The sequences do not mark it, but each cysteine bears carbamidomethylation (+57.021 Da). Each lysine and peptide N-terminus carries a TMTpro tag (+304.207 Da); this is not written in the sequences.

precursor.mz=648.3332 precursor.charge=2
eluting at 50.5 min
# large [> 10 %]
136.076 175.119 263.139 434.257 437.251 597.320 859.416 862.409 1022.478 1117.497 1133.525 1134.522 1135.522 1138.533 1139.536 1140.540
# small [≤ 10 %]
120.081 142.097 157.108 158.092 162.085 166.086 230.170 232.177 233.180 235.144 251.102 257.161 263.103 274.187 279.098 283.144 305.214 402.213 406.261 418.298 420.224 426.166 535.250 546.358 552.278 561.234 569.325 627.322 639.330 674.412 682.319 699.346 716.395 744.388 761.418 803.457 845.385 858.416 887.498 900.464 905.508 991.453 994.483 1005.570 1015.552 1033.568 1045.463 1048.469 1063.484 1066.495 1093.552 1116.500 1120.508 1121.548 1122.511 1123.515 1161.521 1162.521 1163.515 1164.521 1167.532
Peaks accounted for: {"imm. F": 120.081, "imm. Y": 136.076, "y1-H2O": 157.108, "y1-NH3": 158.092, "y1": 175.119, "YV-CO internal": 235.144, "DY-CO internal": 251.102, "y2-NH3": 257.161, "FD internal": 263.103, "YV internal": 263.139, "y2": 274.187, "DY internal": 279.098, "whole tag": 305.214, "a1": 406.261, "y3-NH3": 420.224, "YFD internal": 426.166, "b1": 434.257, "y3": 437.251, "y4-NH3": 535.250, "y4": 552.278, "a2": 569.325, "b2": 597.320, "p-H2O(2+)": 639.330, "y5-NH3": 682.319, "y5": 699.346, "a3": 716.395, "b3": 744.388, "y6-NH3": 845.385, "b4": 859.416, "y6": 862.409, "a5": 994.483, "b5": 1022.478, "a6": 1093.552, "b6": 1121.548}
Proposed sequence: EYFDYVR
Probability correct: 0.99
Monoisotopic mass: 1294.6518 Da
Precursor mass error: +0.0 ppm
Explained intensity: 49%
Backbone bonds with an ion: 6 of 6
From protein: Phytanoyl-CoA hydroxylase-interacting protein-like (Phyhipl, Q8BGT8)
Residues: 192-198
Taxon: Mus musculus

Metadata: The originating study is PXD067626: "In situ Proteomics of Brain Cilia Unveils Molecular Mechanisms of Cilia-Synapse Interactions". Organism: Mus musculus. Enzyme: trypsin. Ion dissociation was performed by HCD.